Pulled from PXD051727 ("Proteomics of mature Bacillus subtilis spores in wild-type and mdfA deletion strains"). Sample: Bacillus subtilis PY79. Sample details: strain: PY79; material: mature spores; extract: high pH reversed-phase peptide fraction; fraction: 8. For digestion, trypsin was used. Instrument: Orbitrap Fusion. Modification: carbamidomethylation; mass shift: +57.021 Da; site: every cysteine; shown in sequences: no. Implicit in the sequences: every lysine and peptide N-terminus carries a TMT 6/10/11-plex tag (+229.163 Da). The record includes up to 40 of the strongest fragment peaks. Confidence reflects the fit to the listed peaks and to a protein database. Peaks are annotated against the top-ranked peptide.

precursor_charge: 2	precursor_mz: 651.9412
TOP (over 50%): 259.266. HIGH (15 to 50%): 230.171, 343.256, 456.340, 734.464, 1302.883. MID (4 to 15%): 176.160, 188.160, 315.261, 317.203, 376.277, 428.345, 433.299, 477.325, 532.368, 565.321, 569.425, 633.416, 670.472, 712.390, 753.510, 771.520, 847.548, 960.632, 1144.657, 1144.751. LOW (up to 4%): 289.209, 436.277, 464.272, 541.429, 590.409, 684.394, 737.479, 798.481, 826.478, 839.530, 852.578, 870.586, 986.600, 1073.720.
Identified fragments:
376.28: y1 +K
433.30: y2 +G
532.37: y3 +V
633.42: y4 +T
734.46: y5 +T
847.55: y6 +I
960.63: y7 +L
343.26: b1 +L
456.34: b2 +L
569.43: b3 +I
670.47: b4 +T
771.52: b5 +T
870.59: b6 +V
753.51: b5-H2O
852.58: b6-H2O
315.26: a1
428.35: a2
541.43: a3
1302.88: precursor
230.17: intact tag
Call: LLITTVGK (confidence 99%)
Modified residues: only the fixed ones; Theoretical neutral mass: 1301.8688 Da; Bond coverage: 7 of 7; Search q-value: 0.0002; Order not fixed by the main ion series: none
Likely co-fragmented peptide: SFTFITK/2 at m/z 651.40, with b2 464.27, y2 477.33, b3 565.32, y3 590.41, b4 712.39, y4 737.48